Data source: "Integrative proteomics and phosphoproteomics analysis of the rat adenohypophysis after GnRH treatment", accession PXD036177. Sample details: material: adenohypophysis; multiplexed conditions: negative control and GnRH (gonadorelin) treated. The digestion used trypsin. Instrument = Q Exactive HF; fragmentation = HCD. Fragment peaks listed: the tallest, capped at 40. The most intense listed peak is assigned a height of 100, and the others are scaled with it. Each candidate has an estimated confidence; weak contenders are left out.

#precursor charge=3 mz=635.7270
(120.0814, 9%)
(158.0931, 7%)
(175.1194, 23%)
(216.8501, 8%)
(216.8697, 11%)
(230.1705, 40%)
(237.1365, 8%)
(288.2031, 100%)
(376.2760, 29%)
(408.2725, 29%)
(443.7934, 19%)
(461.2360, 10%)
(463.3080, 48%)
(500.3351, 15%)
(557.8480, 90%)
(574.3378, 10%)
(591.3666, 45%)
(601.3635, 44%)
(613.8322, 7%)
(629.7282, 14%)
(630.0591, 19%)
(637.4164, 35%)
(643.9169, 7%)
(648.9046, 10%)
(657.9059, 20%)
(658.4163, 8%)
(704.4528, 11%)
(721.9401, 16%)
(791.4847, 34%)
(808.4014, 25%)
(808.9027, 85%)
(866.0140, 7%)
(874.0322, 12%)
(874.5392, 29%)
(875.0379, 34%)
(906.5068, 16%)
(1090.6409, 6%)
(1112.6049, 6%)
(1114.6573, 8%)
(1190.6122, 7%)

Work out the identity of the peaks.
376.28 y1
463.31 y2
591.37 y3
704.45 y4
791.48 y5
906.51 y6
1090.64 y8
408.27 b3²⁺
443.79 b4²⁺
500.34 b5²⁺
557.85 b6²⁺
601.36 b7²⁺
657.91 b8²⁺
721.94 b9²⁺
574.34 y3-NH3
648.90 b8-H2O²⁺
629.73 parent-H2O³⁺
230.17 intact tag
630.06 parent-H2O³⁺ 13C

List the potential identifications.
[+229.1629]-K[+229.1629]VEALDSLQSK[+229.1629]
Probability correct: 0.99

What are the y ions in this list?
y1, y2, y3, y4, y5, y6 and y8.

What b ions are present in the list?
b3, b4, b5, b6, b7, b8 and b9.